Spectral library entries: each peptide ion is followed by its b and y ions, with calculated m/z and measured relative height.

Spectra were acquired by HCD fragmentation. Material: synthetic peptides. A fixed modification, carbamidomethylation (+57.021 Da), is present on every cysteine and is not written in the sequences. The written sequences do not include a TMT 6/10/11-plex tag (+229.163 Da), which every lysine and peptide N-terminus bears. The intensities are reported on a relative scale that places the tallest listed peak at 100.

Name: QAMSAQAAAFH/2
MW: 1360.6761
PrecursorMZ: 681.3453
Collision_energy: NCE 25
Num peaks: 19
156.077 100 y1
303.145 44 y2
358.229 6 b1
374.182 15 y3
429.266 4 b2
445.219 8 y4
516.257 5 y5
560.306 6 b3
647.338 5 b4
715.352 1 y7
718.376 7 b5
802.384 2 y8
846.434 12 b6
917.471 13 b7
933.425 1 y9
988.508 21 b8
1004.462 2 y10
1059.545 39 b9
1206.614 37 b10

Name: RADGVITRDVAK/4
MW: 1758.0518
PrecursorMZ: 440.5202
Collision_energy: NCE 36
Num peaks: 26
193.639 5 b1²⁺
229.158 2 b2²⁺
286.671 100 b3²⁺
315.182 7 b4²⁺
364.716 7 b5²⁺
366.891 3 b8³⁺
376.276 24 y1
405.233 17 b9³⁺
409.258 2 y5²⁺
421.258 10 b6²⁺
438.256 2 b10³⁺
447.313 34 y2
459.782 17 y6²⁺
461.935 2 b11³⁺
471.782 3 b7²⁺
516.324 36 y7²⁺
546.381 10 y3
565.858 7 y8²⁺
572.335 2 b3
594.369 51 y9²⁺
607.346 3 b9²⁺
629.357 3 b4
651.883 3 y10²⁺
661.408 8 y4
687.401 3 y11²⁺
728.425 2 b5

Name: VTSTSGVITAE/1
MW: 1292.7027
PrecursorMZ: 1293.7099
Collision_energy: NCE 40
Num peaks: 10
148.060 3 y1
219.098 3 y2
329.239 100 b1
430.286 55 b2
517.318 42 b3
618.366 31 b4
705.398 39 b5
762.419 82 b6
861.488 20 b7
974.572 4 b8

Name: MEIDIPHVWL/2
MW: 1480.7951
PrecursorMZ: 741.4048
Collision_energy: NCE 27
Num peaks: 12
318.181 4 y2
417.250 2 y3
490.253 1 b2
533.284 100 b7²⁺
554.309 2 y4
582.818 67 b8²⁺
651.361 7 y5
675.858 13 b9²⁺
718.364 14 b4
764.445 3 y6
831.448 16 b5
1065.560 3 b7